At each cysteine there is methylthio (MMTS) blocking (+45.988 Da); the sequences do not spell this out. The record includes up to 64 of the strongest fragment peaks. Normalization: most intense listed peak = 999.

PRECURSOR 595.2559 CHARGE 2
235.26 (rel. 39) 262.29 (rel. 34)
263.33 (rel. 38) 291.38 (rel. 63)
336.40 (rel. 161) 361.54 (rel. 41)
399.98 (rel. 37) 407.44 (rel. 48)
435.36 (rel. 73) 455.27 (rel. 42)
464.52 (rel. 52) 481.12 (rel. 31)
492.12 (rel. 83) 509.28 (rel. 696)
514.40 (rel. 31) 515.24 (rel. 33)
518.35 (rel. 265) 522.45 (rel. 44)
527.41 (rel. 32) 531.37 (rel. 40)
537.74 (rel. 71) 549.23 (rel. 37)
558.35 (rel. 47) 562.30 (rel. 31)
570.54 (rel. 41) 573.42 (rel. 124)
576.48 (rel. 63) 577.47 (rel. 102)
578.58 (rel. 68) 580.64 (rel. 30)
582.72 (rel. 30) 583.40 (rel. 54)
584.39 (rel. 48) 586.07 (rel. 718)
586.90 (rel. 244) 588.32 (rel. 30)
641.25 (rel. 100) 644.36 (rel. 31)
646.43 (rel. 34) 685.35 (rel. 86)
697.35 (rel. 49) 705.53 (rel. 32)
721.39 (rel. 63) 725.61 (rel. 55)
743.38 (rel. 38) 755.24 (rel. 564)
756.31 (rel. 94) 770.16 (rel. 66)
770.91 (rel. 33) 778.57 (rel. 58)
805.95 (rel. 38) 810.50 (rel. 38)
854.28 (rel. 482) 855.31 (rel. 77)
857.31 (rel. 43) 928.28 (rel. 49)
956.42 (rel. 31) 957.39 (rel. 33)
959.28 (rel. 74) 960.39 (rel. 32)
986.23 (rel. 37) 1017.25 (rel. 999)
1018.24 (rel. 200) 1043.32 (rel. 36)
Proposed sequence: TAYVNCMVDK
Estimated probability: 99%
Chemical formula: C49H80N12O16S3
Error: -0.4 ppm
Bond coverage: 7 of 9
Neutral mass: 1188.497 Da
Order not shown by the fragments: T1-A2, M7-V8
Interpreted peaks: 262.29: y2 | 336.40: b3 | 435.36: b4 | 492.12: y4 | 509.28: y8^2 | 549.23: b5 | 586.07: p-18^2 | 641.25: y5 | 755.24: y6 | 756.31: y6 13C | 854.28: y7 | 855.31: y7 13C | 928.28: b8 | 1017.25: y8 | 1018.24: y8 13C | 1043.32: b9

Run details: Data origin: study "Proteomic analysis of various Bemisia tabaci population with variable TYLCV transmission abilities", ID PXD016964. The sample under study is from Bemisia tabaci. Conditions of this sample: material: whole adult insects; medium: cotton seedlings. Protein digestion was performed with trypsin. Measured on LTQ Orbitrap Velos. Fragment m/z values are accurate only to about 0.5.